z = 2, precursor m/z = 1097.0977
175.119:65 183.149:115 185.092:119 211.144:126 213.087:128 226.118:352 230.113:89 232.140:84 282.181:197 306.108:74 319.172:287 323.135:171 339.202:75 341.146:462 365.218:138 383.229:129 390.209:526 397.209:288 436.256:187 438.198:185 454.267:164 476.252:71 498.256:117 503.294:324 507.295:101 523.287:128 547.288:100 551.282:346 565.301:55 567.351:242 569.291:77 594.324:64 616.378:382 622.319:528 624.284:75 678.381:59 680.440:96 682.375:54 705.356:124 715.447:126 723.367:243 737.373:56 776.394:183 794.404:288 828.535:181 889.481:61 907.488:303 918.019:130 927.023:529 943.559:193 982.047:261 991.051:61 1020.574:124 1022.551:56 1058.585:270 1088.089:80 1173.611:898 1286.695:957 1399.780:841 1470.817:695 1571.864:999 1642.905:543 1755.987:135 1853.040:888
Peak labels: 175.119 is y1, 232.140 is y2, 319.172 is y3, 390.209 is y4, 503.294 is y5, 616.378 is y6, 715.447 is y7, 828.535 is y8, 943.559 is y9, 1058.585 is y10, 1173.611 is y11, 1286.695 is y12, 1399.780 is y13, 1470.817 is y14, 1571.864 is y15, 1642.905 is y16, 1755.987 is y17, 1853.040 is y18, 927.023 is y18^2, 991.051 is y19^2, 213.087 is b2, 341.146 is b3, 438.198 is b4, 551.282 is b5, 622.319 is b6, 723.367 is b7, 794.404 is b8, 907.488 is b9, 1020.574 is b10, 918.019 is y18-H2O^2, 982.047 is y19-H2O^2, 323.135 is b3-H2O, 705.356 is b7-H2O, 776.394 is b8-H2O, 889.481 is b9-H2O, 185.092 is a2, 523.287 is a5, 594.324 is a6, 1088.089 is p-H2O^2, 183.149 is internal PL-CO, 211.144 is internal PL, 226.118 is internal PQ, 282.181 is internal PLA, 339.202 is internal QPL, 383.229 is internal PLAT, 436.256 is internal PQPL, 454.267 is internal PLATA, 507.295 is internal PQPLA, 567.351 is internal PLATAL
Possible sequences:
  DPQPLATALIDDDLVLLASGR 99%
Mods: none; Matched intensity: 91%; Cleavages seen: 19 of 20; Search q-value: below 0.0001; Observed mass: 2192.181 Da

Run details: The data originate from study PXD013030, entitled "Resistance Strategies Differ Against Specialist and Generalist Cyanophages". Recorded for this sample: organism: Synechococcus; treatment: cyanophage infection. The protease here was trypsin. These are HCD spectra acquired on Q Exactive.